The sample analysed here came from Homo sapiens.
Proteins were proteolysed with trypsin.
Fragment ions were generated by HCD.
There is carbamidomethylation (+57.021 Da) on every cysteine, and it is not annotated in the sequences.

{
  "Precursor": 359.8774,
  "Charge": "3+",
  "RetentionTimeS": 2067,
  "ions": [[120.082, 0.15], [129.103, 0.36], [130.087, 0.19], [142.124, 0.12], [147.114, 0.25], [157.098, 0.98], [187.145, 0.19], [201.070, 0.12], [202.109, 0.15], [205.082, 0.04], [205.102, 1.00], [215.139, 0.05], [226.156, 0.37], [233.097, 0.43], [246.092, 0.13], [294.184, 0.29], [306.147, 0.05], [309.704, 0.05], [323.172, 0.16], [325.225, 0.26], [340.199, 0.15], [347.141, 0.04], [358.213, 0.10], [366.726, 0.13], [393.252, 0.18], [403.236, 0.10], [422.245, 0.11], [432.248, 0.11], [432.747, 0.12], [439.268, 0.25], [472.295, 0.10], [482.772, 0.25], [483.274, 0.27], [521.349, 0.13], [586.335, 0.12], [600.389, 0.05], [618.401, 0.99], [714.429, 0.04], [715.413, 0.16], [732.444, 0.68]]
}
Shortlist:
  ITMNPKVFK - 99%
Formula: C50H84N12O12S
Calculated mass: 1076.6052 Da
Matched intensity: 78%
Bonds covered: 8 of 8
Protein match: Ectodysplasin-A (EDA, Q92838)
Position in protein: 277-285
Measured neutral mass: 1076.610 Da
What each peak is: 147.114 y1+; 294.184 y2+; 393.252 y3+; 521.349 y4+; 618.401 y5+; 309.704 y5++; 732.444 y6+; 366.726 y6++; 432.248 y7++; 482.772 y8++; 215.139 b2+; 129.103 y1-H2O+; 130.087 y1-NH3+; 715.413 y6-NH3+; 358.213 y6-NH3++; 187.145 a2+; 205.102 internal-TM-CO; 226.156 internal-PK; 233.097 internal-TM; 246.092 internal-MN; 325.225 internal-PKV; 340.199 internal-NPK; 347.141 internal-TMN; 439.268 internal-NPKV; 472.295 internal-PKVF; 120.082 immonium F; 432.747 y7++ isotope; 483.274 y8++ isotope